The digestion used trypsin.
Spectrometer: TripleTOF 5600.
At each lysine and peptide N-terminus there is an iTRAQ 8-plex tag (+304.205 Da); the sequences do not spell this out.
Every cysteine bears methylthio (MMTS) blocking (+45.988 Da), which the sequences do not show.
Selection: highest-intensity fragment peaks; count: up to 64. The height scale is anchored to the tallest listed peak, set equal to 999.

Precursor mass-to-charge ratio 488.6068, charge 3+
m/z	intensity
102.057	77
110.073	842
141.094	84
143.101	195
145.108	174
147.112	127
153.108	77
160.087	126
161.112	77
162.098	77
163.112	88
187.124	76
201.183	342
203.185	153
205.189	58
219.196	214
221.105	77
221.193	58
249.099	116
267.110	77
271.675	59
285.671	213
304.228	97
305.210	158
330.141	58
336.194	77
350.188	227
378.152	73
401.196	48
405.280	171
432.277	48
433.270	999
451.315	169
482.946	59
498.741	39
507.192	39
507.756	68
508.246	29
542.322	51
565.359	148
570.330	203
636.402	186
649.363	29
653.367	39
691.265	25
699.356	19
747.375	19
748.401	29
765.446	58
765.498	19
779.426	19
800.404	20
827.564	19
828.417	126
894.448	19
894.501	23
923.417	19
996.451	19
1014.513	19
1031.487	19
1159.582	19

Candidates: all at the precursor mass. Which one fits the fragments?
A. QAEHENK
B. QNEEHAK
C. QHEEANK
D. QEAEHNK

Answer: C (QHEEANK). Matched b and y ions per candidate: 3 for A, 2 for B, 10 for C and 3 for D.

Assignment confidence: almost certain
Peak annotations:
* 110.073 = immonium H
* 249.099 = HE-H2O internal
* 267.110 = HE internal
* 285.671 = b2 2+
* 350.188 = b3 2+
* 405.280 = a1
* 433.270 = b1
* 451.315 = y1
* 498.741 = b6-NH3 2+
* 507.756 = y6-NH3 2+
* 565.359 = y2
* 570.330 = b2
* 636.402 = y3
* 748.401 = y4-NH3
* 765.446 = y4
* 828.417 = b4
* 894.501 = y5
* 996.451 = b6-NH3
* 1014.513 = y6-NH3